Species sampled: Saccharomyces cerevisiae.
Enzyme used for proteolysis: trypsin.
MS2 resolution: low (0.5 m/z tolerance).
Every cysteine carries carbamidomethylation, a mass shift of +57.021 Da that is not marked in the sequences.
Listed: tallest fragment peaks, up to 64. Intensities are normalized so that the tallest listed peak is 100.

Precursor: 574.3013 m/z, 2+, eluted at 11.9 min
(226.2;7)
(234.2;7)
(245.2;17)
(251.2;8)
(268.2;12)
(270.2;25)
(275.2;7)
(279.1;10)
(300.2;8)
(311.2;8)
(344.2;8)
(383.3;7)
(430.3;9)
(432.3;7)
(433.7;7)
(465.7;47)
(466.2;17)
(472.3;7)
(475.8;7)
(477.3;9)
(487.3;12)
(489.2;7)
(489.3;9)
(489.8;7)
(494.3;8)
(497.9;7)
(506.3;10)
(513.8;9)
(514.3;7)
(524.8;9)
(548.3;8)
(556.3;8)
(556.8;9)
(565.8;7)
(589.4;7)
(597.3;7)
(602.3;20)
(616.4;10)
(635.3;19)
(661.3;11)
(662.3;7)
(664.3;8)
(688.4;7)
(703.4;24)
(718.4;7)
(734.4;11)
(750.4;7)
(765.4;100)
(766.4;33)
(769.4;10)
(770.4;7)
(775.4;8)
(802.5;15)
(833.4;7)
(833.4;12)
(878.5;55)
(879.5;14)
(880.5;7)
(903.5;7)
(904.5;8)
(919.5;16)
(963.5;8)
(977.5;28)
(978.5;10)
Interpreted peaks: {"487.3": "y(4)", "602.3": "y(5) +D", "765.4": "y(6) +Y", "878.5": "y(7) +I", "977.5": "y(8) +V", "489.3": "y(8)++", "270.2": "b(3) +AVV", "383.3": "b(4) +I", "661.3": "b(6) +YD", "775.4": "b(7) +N", "904.5": "b(8) +E", "226.2": "y(2)-H2O", "766.4": "y(6) iso1", "879.5": "y(7) iso1", "978.5": "y(8) iso1"}
Proposed sequence: AVVIYDNEPK - confident, 99%
Theoretical neutral mass: 1146.5921 Da; Precursor mass error: -3.5 ppm; Share of listed intensity explained: 41%; From protein: Aminopeptidase Y (APE3, P37302); Position in protein: 229-238; Measured neutral mass: 1146.588 Da; Residues whose order the peaks leave open: A1-V2, P9-K10